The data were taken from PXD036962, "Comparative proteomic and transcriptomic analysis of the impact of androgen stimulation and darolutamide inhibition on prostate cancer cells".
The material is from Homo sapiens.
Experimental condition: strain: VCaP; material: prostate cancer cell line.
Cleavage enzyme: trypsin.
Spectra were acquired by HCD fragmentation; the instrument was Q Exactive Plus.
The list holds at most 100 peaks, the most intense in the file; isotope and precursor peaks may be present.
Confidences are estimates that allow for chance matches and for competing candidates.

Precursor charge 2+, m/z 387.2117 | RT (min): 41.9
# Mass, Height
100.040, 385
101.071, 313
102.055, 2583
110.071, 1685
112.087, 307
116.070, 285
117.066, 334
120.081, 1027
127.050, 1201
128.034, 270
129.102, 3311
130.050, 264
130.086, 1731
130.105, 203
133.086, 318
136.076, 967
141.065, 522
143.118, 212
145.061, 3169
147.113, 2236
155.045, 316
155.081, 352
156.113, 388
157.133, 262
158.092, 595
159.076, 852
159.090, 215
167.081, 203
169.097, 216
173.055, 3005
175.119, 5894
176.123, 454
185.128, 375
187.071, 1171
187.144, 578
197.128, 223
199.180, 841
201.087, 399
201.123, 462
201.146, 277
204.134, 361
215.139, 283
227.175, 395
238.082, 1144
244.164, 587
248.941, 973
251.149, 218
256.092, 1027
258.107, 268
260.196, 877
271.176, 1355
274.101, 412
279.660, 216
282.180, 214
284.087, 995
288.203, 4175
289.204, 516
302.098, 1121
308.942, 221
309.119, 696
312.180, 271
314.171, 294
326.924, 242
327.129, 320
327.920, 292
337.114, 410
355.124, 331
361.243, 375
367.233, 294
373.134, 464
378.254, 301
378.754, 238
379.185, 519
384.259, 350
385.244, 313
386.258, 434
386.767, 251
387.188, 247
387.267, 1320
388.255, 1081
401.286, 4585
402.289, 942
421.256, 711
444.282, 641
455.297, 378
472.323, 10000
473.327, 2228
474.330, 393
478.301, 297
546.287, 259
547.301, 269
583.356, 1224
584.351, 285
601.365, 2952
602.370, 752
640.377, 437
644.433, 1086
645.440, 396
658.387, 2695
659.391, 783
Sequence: N(+0.98)GEALIR
Reliability: 0.99
Modified residues: deamidation on N1
Backbone bonds with an ion: 6 of 6
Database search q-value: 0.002
Protein match: Epithelial splicing regulatory protein 2 (ESRP2, Q9H6T0)
Position in protein: 298-304
Taxon: Homo sapiens
Neutral mass: 772.409 Da
Order not shown by the fragments: none
Ions assigned: 472.323 y4, 175.119 y1, 401.286 y3, 288.203 y2, 145.061 a2, 173.055 b2, 601.365 y5, 658.387 y6, 102.055 immonium E, 473.327 y4+i, 271.176 y2-17, 583.356 y5-18, 187.071 int. GE, 302.098 b3, 284.087 b3-18, 402.289 y3+i, 159.076 int. GE-28, 199.180 int. LI-28, 659.391 y6+i, 602.370 y5+i, 158.092 y1-17, 289.204 y2+i, 373.134 b4, 176.123 y1+i, 640.377 y6-18, 274.101 a3, 201.087 int. EA, 227.175 int. LI, 474.330 y4+2i, 455.297 y4-17, 185.128 int. AL, 384.259 y3-17, 355.124 b4-18, 155.045 b2-18, 112.087 immonium R-17, 314.171 int. EAL, 258.107 int. GEA, 157.133 int. AL-28